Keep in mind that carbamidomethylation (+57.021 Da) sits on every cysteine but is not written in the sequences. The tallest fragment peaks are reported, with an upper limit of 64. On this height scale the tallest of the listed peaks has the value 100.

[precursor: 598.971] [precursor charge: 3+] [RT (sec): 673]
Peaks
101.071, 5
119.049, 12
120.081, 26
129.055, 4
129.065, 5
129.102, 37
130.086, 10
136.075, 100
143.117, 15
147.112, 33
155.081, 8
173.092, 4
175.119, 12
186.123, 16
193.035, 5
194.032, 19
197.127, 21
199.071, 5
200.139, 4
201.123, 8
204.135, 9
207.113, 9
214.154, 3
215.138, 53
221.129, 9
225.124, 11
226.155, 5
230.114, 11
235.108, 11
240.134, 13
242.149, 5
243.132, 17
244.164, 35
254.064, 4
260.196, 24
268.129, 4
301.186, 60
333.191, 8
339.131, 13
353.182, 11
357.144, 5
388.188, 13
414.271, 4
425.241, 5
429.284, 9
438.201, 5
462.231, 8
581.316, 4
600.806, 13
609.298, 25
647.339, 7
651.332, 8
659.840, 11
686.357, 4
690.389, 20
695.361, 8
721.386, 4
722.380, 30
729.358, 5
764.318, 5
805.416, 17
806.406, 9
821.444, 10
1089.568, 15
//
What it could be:
  ELYATQGNLDGGFGKPK (98%)
Calculated monoisotopic mass: 1793.8948 Da
Cleavages seen: 9 of 16
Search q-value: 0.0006
Protein match: LIM-type zinc finger-containing protein (DDB_G0290575, Q54FV6)
Protein's organism: Dictyostelium discoideum
Measured neutral mass: 1793.891 Da
Explained peaks: immonium Q (101.071), immonium F (120.081), y1-H2O (129.102), y1-NH3 (130.086), immonium Y (136.075), y1 (147.112), int(AT-H2O) (155.081), int(AT) (173.092), int(GK) (186.123), int(YA-CO) (207.113), a2 (215.138), b2-H2O (225.124), y2-H2O (226.155), int(TQ) (230.114), int(YA) (235.108), b2 (243.132), y2 (244.164), int(FGK) (333.191), b3-H2O (388.188), y4 (429.284), y12-NH3²⁺ (600.806), y13-NH3²⁺ (651.332), y13²⁺ (659.840), y14-H2O²⁺ (686.357), y7 (690.389), y14²⁺ (695.361), y8 (805.416), y11 (1089.568)

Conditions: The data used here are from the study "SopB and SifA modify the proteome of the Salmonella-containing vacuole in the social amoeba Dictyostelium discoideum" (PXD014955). The study covers Dictyostelium discoideum and Salmonella enterica subsp. enterica serovar Typhimurium str. 14028S. The sample: fraction: gel slice 4. Cleavage enzyme: trypsin. Mass spectrometer: Q Exactive. Fragmentation method: HCD.